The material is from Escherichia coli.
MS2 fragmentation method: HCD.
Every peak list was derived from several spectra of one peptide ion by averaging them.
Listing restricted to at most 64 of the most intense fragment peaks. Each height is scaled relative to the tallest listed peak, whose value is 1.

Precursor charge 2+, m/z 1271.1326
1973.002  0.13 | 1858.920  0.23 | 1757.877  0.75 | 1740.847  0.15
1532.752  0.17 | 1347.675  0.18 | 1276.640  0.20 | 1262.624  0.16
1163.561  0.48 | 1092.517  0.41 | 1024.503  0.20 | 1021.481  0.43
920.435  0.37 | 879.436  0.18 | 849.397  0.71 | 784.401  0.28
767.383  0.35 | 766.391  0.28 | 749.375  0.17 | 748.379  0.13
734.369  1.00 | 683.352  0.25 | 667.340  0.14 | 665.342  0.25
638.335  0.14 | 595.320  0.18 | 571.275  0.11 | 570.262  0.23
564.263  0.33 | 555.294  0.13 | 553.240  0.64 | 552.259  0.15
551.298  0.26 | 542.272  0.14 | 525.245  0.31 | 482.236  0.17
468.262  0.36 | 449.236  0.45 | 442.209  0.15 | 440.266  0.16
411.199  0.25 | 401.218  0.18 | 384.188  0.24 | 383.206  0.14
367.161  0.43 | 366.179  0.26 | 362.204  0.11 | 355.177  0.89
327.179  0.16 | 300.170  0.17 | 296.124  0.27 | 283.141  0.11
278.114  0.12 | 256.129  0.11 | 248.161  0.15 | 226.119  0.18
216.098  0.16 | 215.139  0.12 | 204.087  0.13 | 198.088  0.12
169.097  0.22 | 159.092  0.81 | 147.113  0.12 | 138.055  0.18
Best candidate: QSPAWLTPQGQALAATAN(deam)GIDSNTK 99%
Share of listed intensity explained: 84% | Bond coverage: 19 of 24
Identified fragments:
y1 147.11
W immonium 159.09
internal PA 169.10
b2-H2O 198.09
internal LT 215.14
b2 216.10
internal PQ 226.12
y2 248.16
internal SPA 256.13
internal PQG 283.14
b3-NH3 296.12
internal WL 300.17
internal PAW 355.18
y3 362.20
b4-H2O 366.18
b4-NH3 367.16
internal WLT-H2O 383.21
b4 384.19
internal WLT 401.22
internal PQGQ 411.20
internal SPAW 442.21
y4 449.24
internal PAWL 468.26
internal PQGQA 482.24
a5 542.27
b5-H2O 552.26
b5-NH3 553.24
y5 564.26
b5 570.26
b5 M+1 571.28
internal PQGQAL 595.32
b6-H2O 665.34
b6 683.35
y7 734.37
b7-H2O 766.39
b7 784.40
y8 849.40
y18^2 879.44
y9 920.44
y10 1021.48
y11 1092.52
y12 1163.56
p-NH3^2 1262.62
y13 1276.64
y14 1347.68
y16 1532.75
y18-NH3 1740.85
y18 1757.88
y19 1858.92